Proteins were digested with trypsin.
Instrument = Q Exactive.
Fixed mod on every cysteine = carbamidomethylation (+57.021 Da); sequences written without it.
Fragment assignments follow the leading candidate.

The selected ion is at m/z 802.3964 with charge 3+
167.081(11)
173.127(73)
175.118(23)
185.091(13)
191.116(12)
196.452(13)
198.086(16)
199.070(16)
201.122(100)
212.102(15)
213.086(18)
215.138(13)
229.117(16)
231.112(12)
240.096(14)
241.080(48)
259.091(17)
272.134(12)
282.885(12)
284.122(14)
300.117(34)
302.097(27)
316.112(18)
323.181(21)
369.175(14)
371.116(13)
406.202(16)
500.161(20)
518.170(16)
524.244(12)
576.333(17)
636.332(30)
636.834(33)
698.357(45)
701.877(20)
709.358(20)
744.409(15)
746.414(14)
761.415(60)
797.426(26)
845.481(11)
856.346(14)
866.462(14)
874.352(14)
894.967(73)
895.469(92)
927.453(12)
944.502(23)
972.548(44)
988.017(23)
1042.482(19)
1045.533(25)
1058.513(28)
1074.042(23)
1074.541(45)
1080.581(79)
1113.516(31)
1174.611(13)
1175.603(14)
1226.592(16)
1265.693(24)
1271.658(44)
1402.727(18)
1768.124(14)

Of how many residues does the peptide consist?
Residues: 23.

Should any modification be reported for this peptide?
Yes: acetylation on the N-terminus.

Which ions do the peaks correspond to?
175.12 is y1 +R, 698.36 is y6, 797.43 is y7 +V, 1080.58 is y10 +PSV, 1265.69 is y12 +GK, 701.88 is y13²⁺ +H, 866.46 is y16²⁺ +ESI, 894.97 is y17²⁺ +G, 944.50 is y18²⁺ +V, 988.02 is y19²⁺ +S, 1045.53 is y20²⁺ +D, 1074.04 is y21²⁺ +G, 259.09 is b2 +(ac)-SE, 316.11 is b3 +G, 518.17 is b5 +DS, 406.20 is y3-NH3, 241.08 is b2-H2O, 500.16 is b5-H2O, 302.10 is int EGD, 323.18 is int HGK, 895.47 is y17²⁺ iso1, 1074.54 is y21²⁺ iso1

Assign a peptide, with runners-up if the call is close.
(ac)-SEGDSVGESIHGKPSVVGAFFTR, very high
Probably co-isolated: TVMPSDPLWSTLQK, 2+, precursor 801.91. Ions: 201.12 is b2, 576.33 is y5, 972.55 is y8, 1174.61 is y10, 1271.66 is y11